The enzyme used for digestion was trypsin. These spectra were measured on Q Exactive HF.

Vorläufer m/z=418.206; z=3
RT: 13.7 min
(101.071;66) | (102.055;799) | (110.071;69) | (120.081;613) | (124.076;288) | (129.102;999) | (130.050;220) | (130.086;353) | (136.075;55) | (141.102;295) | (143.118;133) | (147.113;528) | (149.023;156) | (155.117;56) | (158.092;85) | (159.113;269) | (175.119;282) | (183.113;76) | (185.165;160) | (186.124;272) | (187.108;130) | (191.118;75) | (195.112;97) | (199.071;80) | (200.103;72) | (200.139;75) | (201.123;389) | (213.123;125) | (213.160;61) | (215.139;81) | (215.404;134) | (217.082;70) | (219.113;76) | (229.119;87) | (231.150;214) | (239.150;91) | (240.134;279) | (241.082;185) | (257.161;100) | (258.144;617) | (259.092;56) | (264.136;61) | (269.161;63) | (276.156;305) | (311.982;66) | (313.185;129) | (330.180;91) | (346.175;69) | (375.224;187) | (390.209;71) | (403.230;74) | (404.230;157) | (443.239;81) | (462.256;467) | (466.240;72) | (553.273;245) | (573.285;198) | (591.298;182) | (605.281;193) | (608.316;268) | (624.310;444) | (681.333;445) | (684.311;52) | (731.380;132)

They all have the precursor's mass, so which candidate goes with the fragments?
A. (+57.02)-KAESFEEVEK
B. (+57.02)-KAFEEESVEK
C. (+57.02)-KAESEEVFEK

Final answer: B, (+57.02)-KAFEEESVEK. Matching the b and y ions to the spectrum gives 5 for A, 8 for B and 4 for C.

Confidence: probable, 90%
Peaks accounted for:
| m/z | ion |
|---|---|
| 102.055 | imm. E |
| 120.081 | b2-H2O(2+) |
| 129.102 | y1-H2O |
| 130.086 | y1-NH3 |
| 147.113 | y1 |
| 186.124 | b1 |
| 239.150 | b2-H2O |
| 240.134 | b2-NH3 |
| 257.161 | b2 |
| 258.144 | y2-H2O |
| 276.156 | y2 |
| 375.224 | y3 |
| 404.230 | b3 |
| 462.256 | y4 |
| 573.285 | y5-H2O |
| 591.298 | y5 |